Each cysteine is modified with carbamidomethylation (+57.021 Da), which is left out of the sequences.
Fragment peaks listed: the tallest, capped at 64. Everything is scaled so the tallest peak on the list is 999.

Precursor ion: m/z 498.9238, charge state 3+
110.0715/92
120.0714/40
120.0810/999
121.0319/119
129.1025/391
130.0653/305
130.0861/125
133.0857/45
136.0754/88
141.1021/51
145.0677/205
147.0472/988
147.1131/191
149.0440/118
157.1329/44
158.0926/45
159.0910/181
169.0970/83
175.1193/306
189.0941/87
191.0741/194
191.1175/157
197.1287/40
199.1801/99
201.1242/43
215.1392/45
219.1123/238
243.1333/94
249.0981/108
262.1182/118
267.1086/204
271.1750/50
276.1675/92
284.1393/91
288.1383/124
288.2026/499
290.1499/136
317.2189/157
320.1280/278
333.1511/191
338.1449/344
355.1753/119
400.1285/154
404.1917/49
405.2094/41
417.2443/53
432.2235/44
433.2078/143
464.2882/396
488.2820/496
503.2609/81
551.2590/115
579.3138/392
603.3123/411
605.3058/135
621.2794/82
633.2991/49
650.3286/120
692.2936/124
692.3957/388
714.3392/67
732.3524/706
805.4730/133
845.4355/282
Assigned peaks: imm(F) at 120.0810 | y1-NH3 at 158.0926 | y1 at 175.1193 | a2 at 191.1175 | b2 at 219.1123 | y2-NH3 at 271.1750 | y2 at 288.2026 | b3 at 290.1499 | int. AAFN at 404.1917 | y3 at 417.2443 | int. AFNV at 432.2235 | y4 at 488.2820 | b5 at 551.2590 | y5 at 603.3123 | b6-NH3 at 633.2991 | b6 at 650.3286 | y6-H2O at 714.3392 | y6 at 732.3524 | y7 at 845.4355
Candidate peptides:
#1 FAAFNVLEDAELR: near certain
Molecular formula: C68H103N17O21
Calculated monoisotopic mass: 1493.7514 Da
Intensity explained: 39%
Cleavages seen: 10 of 12
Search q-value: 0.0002
Protein: Monothiol glutaredoxin-5, mitochondrial (BJF96_g5206, A0A2J8EC96)
Measured neutral mass: 1493.750 Da

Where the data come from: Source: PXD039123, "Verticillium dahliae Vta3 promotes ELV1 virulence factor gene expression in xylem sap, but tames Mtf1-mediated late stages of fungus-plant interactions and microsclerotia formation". The sample was taken from Verticillium dahliae JR2. The sample: strain: JR2; material: mycelium; medium: potato dextrose medium; time: 5 days growth; extract: GFP-Trap pull-down eluate. Protease: trypsin. Measured on Q Exactive HF. Processing: isotope clusters collapsed and converted to charge 1; other peaks left as measured.